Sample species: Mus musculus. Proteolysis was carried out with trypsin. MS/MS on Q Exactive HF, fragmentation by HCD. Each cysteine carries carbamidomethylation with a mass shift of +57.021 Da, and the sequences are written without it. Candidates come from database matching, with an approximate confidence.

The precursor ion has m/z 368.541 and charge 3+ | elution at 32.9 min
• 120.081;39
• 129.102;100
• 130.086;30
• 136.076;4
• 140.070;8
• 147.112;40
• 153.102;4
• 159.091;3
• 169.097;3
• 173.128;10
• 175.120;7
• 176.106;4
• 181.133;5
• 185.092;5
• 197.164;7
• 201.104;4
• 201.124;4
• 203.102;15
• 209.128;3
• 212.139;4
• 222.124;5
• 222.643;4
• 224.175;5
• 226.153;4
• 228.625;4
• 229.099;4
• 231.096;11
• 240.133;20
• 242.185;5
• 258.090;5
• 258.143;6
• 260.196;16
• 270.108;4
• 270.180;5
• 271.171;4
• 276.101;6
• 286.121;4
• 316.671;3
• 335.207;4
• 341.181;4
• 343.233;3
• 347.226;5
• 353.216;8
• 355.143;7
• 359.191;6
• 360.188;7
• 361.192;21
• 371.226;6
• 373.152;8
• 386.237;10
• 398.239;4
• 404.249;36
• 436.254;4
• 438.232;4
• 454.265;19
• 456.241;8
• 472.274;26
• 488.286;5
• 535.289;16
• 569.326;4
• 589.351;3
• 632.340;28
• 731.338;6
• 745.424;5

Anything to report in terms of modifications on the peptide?
No modification to report.

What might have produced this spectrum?
TEKLPMGSIK
How sure: 0.99

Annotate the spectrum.
147.112: y1 | 260.196: y2 | 347.226: y3 | 404.249: y4 | 535.289: y5 | 632.340: y6 | 316.671: y6 2+ | 745.424: y7 | 231.096: b2 | 359.191: b3 | 472.274: b4 | 569.326: b5 | 129.102: y1-H2O | 130.086: y1-NH3 | 242.185: y2-H2O | 386.237: y4-H2O | 341.181: b3-H2O | 454.265: b4-H2O | 203.102: a2 | 173.128: SI-CO internal | 201.104: PM-CO internal | 201.124: SI internal | 229.099: PM internal | 240.133: EK-H2O internal | 258.090: MGS-H2O internal | 258.143: EK internal | 276.101: MGS internal | 286.121: PMG internal | 353.216: EKL-H2O internal | 371.226: EKL internal | 373.152: PMGS internal

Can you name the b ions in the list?
b2, b3, b4 and b5.